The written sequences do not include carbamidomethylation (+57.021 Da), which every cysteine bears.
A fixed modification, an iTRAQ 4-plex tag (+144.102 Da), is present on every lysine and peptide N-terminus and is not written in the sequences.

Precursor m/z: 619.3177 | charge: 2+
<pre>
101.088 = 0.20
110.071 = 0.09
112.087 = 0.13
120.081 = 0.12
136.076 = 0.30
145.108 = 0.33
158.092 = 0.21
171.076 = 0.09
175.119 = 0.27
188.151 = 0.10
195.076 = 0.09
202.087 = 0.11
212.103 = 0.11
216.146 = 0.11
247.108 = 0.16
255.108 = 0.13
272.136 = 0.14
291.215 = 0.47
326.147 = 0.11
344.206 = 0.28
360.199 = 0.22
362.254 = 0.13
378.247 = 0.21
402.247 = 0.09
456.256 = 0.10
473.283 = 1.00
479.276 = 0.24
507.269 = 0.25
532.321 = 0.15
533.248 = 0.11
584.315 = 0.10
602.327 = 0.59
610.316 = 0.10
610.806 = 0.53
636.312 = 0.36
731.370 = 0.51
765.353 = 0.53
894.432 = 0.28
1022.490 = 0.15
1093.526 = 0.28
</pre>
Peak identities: y1 +R (175.119) | y3 +AN (360.199) | y4 +I (473.283) | y5 +E (602.327) | y6 +E (731.370) | y7 +Y (894.432) | y8 +Q (1022.490) | b1 +A (216.146) | b2 +Q (344.206) | b3 +Y (507.269) | b4 +E (636.312) | b5 +E (765.353) | y1-NH3 (158.092) | y2-NH3 (272.136) | y4-NH3 (456.256) | y5-H2O (584.315) | a1 (188.151) | a3 (479.276) | prec-H2O^2+ (610.316) | prec-NH3^2+ (610.806) | immonium R-NH3 (112.087) | immonium Y (136.076) | intact tag (145.108)
First choice: AQYEEIANR
Reliability: 0.99
Modified residues: only the fixed ones
Molecular formula: C50[13C]3H84N15[15N]O18
Monoisotopic mass: 1236.6220 Da
Intensity explained: 72%
Bond coverage: 7 of 8
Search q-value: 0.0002
Protein match: Keratin, type II cytoskeletal 5 (KRT5, P13647)
Protein positions: 344-352
Taxon: Homo sapiens
Precursor neutral mass: 1236.621 Da
Order not shown by the fragments: A7-N8

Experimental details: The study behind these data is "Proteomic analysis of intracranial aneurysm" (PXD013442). The specimen is from Homo sapiens. Recorded for this sample: material: brain vessel tissue; groups in itraq mix: control and three intracranial aneurysm subgroups (pooled). The peptides come from proteins digested with trypsin. Peptides were fragmented with HCD and the spectra were recorded on LTQ Orbitrap.